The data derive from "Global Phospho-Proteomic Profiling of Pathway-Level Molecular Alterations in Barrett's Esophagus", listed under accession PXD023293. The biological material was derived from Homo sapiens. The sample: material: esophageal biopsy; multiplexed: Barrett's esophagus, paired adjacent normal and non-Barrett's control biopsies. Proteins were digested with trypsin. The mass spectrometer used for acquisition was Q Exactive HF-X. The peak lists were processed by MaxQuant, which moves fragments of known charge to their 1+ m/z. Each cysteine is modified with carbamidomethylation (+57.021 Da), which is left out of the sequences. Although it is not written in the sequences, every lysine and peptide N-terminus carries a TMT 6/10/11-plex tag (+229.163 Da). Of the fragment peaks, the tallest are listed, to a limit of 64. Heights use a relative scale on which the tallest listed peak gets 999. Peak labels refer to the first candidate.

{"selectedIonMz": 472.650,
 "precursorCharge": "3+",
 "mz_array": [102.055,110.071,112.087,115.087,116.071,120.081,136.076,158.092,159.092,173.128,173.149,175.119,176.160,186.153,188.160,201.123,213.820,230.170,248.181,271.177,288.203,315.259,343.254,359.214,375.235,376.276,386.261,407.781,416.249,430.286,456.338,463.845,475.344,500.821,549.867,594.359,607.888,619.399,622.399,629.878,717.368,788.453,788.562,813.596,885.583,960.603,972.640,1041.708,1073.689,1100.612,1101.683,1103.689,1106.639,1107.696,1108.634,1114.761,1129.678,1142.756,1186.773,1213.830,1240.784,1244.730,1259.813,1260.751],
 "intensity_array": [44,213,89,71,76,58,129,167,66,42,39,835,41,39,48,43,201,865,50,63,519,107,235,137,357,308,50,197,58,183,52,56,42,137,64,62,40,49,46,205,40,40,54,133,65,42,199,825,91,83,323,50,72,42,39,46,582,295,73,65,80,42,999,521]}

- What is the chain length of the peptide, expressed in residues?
  It has 8 residues.

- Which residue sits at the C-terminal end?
  Arginine, symbol R.

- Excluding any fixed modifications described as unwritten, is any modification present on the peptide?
  No reportable modification.

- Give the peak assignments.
  175.119,y1 +R
375.235,y3 +TV
960.603,y6 +KLD
1073.689,y7 +I
343.254,b1 +I
456.338,b2 +I
813.596,b3 +K
463.845,b4(2+) +L
1041.708,b5 +D
1142.756,b6 +T
158.092,y1-NH3
315.259,a1
1114.761,a6
112.087,immonium R-NH3
230.170,tag ion

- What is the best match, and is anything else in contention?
  IIKLDTVR [0.99]